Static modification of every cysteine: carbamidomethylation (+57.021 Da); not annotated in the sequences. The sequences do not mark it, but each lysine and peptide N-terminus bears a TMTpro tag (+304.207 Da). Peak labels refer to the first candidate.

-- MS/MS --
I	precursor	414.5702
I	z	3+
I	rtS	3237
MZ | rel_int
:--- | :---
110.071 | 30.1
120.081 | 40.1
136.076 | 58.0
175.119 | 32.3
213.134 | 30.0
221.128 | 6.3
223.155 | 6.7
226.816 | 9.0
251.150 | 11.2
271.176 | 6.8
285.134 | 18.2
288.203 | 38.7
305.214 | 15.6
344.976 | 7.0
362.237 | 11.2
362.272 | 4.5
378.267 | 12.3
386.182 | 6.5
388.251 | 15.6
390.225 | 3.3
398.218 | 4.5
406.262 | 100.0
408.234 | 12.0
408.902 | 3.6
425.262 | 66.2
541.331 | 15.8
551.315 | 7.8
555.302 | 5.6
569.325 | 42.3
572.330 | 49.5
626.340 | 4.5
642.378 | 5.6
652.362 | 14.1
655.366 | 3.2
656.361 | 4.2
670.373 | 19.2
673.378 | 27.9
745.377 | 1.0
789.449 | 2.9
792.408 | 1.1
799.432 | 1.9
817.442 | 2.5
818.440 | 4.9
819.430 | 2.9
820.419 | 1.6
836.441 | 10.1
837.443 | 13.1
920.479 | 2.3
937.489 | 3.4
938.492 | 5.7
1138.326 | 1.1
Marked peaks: 175.119 (y1), 288.203 (y2), 425.262 (y3), 213.134 (y3^2), 572.330 (y4), 673.378 (y5), 836.441 (y6), 406.262 (b1), 569.325 (b2), 670.373 (b3), 817.442 (b4), 271.176 (y2-NH3), 408.234 (y3-NH3), 555.302 (y4-NH3), 655.366 (y5-H2O), 551.315 (b2-H2O), 652.362 (b3-H2O), 799.432 (b4-H2O), 378.267 (a1), 541.331 (a2), 642.378 (a3), 789.449 (a4), 223.155 (int HL-CO), 251.150 (int HL), 285.134 (int FH), 386.182 (int TFH), 398.218 (int FHL), 110.071 (imm H), 120.081 (imm F), 136.076 (imm Y), 305.214 (intact tag)
Leading candidate: TYTFHLR, probability 0.99
Modifications: only the fixed ones; Elemental formula: C52[13C]7H89N13[15N]2O14; Mass error: -0.1 ppm; Measured neutral mass: 1240.689 Da; Order not shown by the fragments: none

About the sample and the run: Digested with trypsin. Instrument used: Orbitrap Fusion Lumos.